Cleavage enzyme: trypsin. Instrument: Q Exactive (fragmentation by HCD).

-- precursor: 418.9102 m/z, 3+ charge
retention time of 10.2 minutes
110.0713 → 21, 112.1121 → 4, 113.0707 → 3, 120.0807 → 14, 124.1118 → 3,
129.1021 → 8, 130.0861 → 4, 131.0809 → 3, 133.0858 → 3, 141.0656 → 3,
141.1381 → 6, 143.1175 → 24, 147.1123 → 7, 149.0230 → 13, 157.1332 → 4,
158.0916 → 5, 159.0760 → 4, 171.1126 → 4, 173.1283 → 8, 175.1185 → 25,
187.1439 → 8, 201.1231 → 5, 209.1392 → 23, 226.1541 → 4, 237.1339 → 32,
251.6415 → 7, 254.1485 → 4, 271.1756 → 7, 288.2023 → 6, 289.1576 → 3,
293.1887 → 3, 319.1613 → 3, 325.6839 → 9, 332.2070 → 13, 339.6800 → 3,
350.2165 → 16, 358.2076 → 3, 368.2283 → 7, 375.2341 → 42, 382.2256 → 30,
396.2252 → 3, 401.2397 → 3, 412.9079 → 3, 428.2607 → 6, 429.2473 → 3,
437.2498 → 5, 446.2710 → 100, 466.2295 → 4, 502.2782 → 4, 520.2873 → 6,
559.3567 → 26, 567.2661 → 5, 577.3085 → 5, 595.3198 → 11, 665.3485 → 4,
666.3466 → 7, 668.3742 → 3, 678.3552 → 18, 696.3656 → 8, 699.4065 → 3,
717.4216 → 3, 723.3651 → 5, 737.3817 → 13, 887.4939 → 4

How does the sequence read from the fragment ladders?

The precursor ion (m/z 418.9102, charge 3+) has a neutral mass of 1253.709 Da.

Series: y; read from: C-terminus; start: water plus a proton (19.018):
y1 175.1185: +156.1007 = R
y2 288.2023: +113.0838 = L/I
y3 375.2341: +87.0318 = S
y4 446.2710: +71.0369 = A
y5 559.3567: +113.0857 = L/I
y7 717.4216: +158.0649 = a gap that could be A + S, or G + T
Intact peptide (MH+) less the final y ion: 537.29 = a stretch that the mass alone does not identify

Beginning at a proton (1.007), read the b ions from the N-terminus:
b2 237.1339: +236.1266 = a gap that could be H + V
b3 350.2165: +113.0826 = L/I
b4 437.2498: +87.0333 = S
b6 595.3198: +158.0700 = a gap that could be A + S, or G + T
b7 696.3656: +101.0458 = T

Joining the ladders at b 437.2498 and y 717.4216: 101.05 = T
Joining the ladders at b 595.3198 and y 717.4216: 57.02 = G

Putting the steps together: [236.1266]LSTGTLASLR. This is not a full sequence. Read L as L or I.

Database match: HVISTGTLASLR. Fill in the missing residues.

- HV: calculated 236.127, observed 236.1266
Peptide mass: 1253.709 Da (calculated).

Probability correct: 99%
Identified fragments: 446.2710 y4, 375.2341 y3, 237.1339 b2, 559.3567 y5, 175.1185 y1, 209.1392 a2, 110.0713 Imm-H, 678.3552 b7-H2O, 350.2165 b3, 332.2070 b3-H2O, 595.3198 b6, 696.3656 b7, 173.1283 IS-CO internal, 271.1756 y2-NH3, 288.2023 y2, 428.2607 y4-H2O, 520.2873 b5-H2O, 158.0916 y1-NH3, 577.3085 b6-H2O, 437.2498 b4, 201.1231 IS internal, 159.0760 TG internal, 887.4939 y9-H2O, 358.2076 y3-NH3, 429.2473 y4-NH3, 131.0809 TG-CO internal, 396.2252 b8-H2O(2+), 339.6800 b7-H2O(2+), 401.2397 VIST internal, 699.4065 y7-H2O, 412.9079 p-H2O(3+), 289.1576 b6-H2O(2+), 668.3742 a7, 717.4216 y7, 141.0656 TG-H2O internal